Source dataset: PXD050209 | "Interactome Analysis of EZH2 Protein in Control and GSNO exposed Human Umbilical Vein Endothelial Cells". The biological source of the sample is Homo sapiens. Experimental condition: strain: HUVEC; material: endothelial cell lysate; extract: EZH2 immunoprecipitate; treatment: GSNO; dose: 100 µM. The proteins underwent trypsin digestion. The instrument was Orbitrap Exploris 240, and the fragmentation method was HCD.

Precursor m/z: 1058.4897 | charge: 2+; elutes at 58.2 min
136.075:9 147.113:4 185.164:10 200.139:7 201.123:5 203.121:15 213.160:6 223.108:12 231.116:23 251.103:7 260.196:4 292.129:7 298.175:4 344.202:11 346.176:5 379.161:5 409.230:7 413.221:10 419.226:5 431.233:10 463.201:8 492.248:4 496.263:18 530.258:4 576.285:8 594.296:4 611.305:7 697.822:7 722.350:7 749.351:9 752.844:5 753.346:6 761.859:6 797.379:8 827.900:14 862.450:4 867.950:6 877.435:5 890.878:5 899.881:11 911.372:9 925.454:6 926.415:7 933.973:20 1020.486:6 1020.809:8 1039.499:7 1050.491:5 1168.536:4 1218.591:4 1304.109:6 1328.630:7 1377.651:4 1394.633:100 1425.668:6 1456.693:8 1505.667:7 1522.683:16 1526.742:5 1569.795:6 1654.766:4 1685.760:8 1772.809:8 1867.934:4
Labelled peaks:
m/z 409.230: y3 +PHR
m/z 496.263: y4 +S
m/z 797.379: y6 +WD
m/z 926.415: y7 +E
m/z 1039.499: y8 +L
m/z 1168.536: y9 +E
m/z 1394.633: y11 +PE
m/z 697.822: y11^2
m/z 1522.683: y12 +Q
m/z 761.859: y12^2
m/z 1685.760: y13 +Y
m/z 1772.809: y14 +S
m/z 231.116: b2 +MV
m/z 344.202: b3 +L
m/z 431.233: b4 +S
m/z 594.296: b5 +Y
m/z 722.350: b6 +Q
m/z 1505.667: y12-17
m/z 752.844: y12-18^2
m/z 753.346: y12-17^2
m/z 413.221: b4-18
m/z 576.285: b5-18
m/z 203.121: a2
m/z 185.164: int VL-28
m/z 201.123: int LS
m/z 213.160: int VL
m/z 223.108: int SY-28
m/z 251.103: int SY
m/z 292.129: int YQ
m/z 379.161: int SYQ
m/z 492.248: int LSYQ
m/z 136.075: Y immonium
Peptide call: MVLSYQPEELEWDSPHR - 0.99
Mods: none; Theoretical neutral mass: 2114.9731 Da; From protein: PHD finger protein 19 (PHF19, Q5T6S3); Position in protein: 174-190